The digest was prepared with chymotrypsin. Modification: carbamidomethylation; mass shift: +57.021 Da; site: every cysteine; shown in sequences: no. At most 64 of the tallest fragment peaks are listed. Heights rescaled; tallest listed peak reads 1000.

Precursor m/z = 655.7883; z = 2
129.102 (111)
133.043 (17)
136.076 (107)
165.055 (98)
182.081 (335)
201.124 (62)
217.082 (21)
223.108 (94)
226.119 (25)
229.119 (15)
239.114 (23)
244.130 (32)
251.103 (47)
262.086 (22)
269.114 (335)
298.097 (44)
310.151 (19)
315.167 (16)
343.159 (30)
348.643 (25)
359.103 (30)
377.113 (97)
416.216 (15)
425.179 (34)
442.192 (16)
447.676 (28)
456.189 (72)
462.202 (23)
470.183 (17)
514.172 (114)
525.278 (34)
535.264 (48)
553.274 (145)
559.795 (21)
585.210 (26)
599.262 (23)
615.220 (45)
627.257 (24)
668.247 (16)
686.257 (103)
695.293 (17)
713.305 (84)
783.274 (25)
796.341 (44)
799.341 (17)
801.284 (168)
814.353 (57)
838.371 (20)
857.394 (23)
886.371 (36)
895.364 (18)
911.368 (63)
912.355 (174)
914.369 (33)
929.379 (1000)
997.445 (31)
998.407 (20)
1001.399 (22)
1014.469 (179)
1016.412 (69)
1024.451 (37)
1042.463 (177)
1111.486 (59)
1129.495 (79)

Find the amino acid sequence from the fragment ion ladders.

In neutral form, the 2+ precursor at m/z 655.7883 has a mass of 1309.562 Da.

We read the y series from the C-terminus, starting from water plus a proton (19.018):
y1 182.081: +163.063 = Y
y2 269.114: +87.033 = S
y(n) 895.364: +626.250 = an unresolved gap
Remainder from the last y ion to MH+: 415.21 = an unresolved gap

b fragments, read from the N-terminus, starting with one proton (1.007):
b2 244.130: +243.123 = a gap (could be D + K, or R + S, in either order)
b3 315.167: +71.037 = A
b4 416.216: +101.049 = T
b5 553.274: +137.058 = H
b6 713.305: +160.031 = C(+57.02)
b7 814.353: +101.048 = T
b8 929.379: +115.026 = D
b9 1042.463: +113.084 = L/I
b10 1129.495: +87.032 = S
What is left from the last b ion to MH+ less water: 163.06 = Y

Putting the steps together: <243.123>ATHCTDLSY. This is not a full sequence. Each L may be isoleucine.

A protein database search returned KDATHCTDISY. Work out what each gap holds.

243.123 Da is KD, whose residues add up to 243.122.
Peptide mass: 1309.561 Da (calculated).

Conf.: confident, 99%
Fragment matches: 182.08 y1; 269.11 y2; 895.36 y7; 244.13 b2; 315.17 b3; 416.22 b4; 553.27 b5; 713.31 b6; 814.35 b7; 929.38 b8; 1042.46 b9; 1129.50 b10; 251.10 y2-H2O; 226.12 b2-H2O; 535.26 b5-H2O; 695.29 b6-H2O; 348.64 b6-NH3^2; 796.34 b7-H2O; 911.37 b8-H2O; 912.36 b8-NH3; 456.19 b8-H2O^2; 1024.45 b9-H2O; 1111.49 b10-H2O; 525.28 a5; 1014.47 a9; 201.12 int. IS; 217.08 int. TD; 229.12 int. DI; 239.11 int. TH; 262.09 int. CT; 298.10 int. HC; 310.15 int. ATH; 359.10 int. CTD-H2O; 377.11 int. CTD; 425.18 int. DATH; 470.18 int. ATHC; 514.17 int. HCTD; 133.04 imm. C(cam); 136.08 imm. Y